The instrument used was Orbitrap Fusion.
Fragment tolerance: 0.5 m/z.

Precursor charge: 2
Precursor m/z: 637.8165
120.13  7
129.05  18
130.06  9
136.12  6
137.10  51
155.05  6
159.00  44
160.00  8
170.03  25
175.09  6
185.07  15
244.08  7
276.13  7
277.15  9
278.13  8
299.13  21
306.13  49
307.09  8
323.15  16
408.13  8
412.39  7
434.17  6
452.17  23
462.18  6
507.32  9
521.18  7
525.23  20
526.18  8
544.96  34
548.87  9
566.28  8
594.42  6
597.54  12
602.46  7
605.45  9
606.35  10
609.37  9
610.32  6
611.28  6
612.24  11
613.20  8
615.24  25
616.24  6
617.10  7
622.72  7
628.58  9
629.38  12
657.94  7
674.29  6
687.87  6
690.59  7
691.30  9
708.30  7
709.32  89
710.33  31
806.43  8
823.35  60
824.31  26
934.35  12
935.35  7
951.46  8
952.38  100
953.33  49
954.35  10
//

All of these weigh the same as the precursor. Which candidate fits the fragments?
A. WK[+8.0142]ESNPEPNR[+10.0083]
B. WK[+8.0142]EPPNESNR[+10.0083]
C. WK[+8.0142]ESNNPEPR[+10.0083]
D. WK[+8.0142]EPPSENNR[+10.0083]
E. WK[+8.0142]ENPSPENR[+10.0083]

E: WK[+8.0142]ENPSPENR[+10.0083]. Per candidate, the matched b and y ions number 10 for A, 10 for B, 8 for C, 10 for D and 13 for E.

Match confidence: 99%
Explained peaks:
* 185.07 = y(1)
* 299.13 = y(2)
* 306.13 = b(2)-NH3
* 323.15 = b(2)
* 412.39 = y(7) 2+
* 434.17 = b(3)-H2O
* 452.17 = b(3)
* 525.23 = y(4)
* 526.18 = y(4) iso1
* 544.96 = y(9) 2+
* 566.28 = b(4)
* 612.24 = y(5)
* 628.58 = precursor-H2O 2+
* 691.30 = y(6)-H2O
* 709.32 = y(6)
* 710.33 = y(6) iso1
* 823.35 = y(7)
* 824.31 = y(7) iso1
* 934.35 = y(8)-H2O
* 952.38 = y(8)
* 953.33 = y(8) iso1